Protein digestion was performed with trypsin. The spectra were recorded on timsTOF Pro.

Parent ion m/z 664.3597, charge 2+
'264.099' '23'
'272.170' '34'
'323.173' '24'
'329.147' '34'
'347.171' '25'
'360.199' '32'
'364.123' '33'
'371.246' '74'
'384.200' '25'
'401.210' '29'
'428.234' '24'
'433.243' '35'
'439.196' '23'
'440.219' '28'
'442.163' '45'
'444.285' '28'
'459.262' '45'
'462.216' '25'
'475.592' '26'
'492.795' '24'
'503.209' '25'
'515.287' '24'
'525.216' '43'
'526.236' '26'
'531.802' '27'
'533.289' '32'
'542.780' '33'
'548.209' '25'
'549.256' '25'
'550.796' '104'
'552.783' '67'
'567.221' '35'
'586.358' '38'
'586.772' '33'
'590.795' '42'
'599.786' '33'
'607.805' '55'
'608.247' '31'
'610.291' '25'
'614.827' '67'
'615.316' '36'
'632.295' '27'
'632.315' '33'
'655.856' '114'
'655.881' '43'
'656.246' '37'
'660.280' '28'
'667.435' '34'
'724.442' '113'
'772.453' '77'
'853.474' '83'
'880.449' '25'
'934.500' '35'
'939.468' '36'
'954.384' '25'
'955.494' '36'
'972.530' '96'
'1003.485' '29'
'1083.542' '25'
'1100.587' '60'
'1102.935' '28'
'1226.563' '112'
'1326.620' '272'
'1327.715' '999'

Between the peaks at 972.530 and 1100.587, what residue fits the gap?
That is a gap of 128.057, so it matches glutamine (Q) (residue mass 128.059).

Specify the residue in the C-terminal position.
Arginine, symbol R.

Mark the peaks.
371.25: y3, 550.80: y9^2+, 586.36: y5, 614.83: y10^2+, 655.86: precursor-NH3^2+, 772.45: y6, 939.47: b8-H2O, 955.49: y8-NH3, 972.53: y8, 1083.54: y9-NH3, 1100.59: y9, 1327.72: precursor

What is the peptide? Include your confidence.
VQQAEWSKPVR
Assignment confidence: 99%

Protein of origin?
Serine hydrolase family protein (BruAb1_0858, Q57DR0), residues 36 to 46.